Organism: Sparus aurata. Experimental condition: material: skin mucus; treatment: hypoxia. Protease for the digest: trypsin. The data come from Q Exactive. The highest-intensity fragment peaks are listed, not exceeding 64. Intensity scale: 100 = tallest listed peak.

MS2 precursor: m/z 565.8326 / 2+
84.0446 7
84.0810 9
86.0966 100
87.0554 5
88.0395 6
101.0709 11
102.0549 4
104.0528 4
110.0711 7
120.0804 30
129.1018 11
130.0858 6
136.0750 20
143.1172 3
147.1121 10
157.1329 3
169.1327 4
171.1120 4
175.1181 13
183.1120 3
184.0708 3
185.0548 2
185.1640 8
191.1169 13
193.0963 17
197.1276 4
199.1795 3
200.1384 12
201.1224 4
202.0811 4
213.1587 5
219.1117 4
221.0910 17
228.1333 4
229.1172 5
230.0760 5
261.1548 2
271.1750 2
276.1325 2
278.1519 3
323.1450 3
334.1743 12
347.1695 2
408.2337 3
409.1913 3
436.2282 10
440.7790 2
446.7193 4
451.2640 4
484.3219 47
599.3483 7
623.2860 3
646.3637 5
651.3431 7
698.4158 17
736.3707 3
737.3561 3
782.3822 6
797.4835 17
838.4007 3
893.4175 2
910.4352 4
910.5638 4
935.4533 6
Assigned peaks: 86.0966 = imm. L/I, 88.0395 = imm. D, 136.0750 = imm. Y, 169.1327 = int(PV-CO), 175.1181 = y1, 185.1640 = int(IV-CO), 193.0963 = a2, 197.1276 = int(PV), 213.1587 = int(IV), 221.0910 = b2, 271.1750 = y2-NH3, 334.1743 = b3, 484.3219 = y4, 599.3483 = y5, 698.4158 = y6, 797.4835 = y7, 910.5638 = y8
Likeliest peptide: GYIVVDPVLR
P(correct): 99%
PTMs: none | Formula: C53H87N13O14 | Explained intensity: 54% | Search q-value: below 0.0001 | From protein: Glycogen debranching enzyme (AGL, A0A671UFB2) | Position in protein: 114-123 | Taxon: Sparus aurata | Observed mass: 1129.651 Da | Stretches of unproven order: G1-Y2, P7-L9
Probable second peptide in the scan: AFQMAEYLR, charge 2, m/z 564.78; its peaks: 219.1117 = b2, 347.1695 = b3, 451.2640 = y3, 651.3431 = y5, 782.3822 = y6, 910.4352 = y7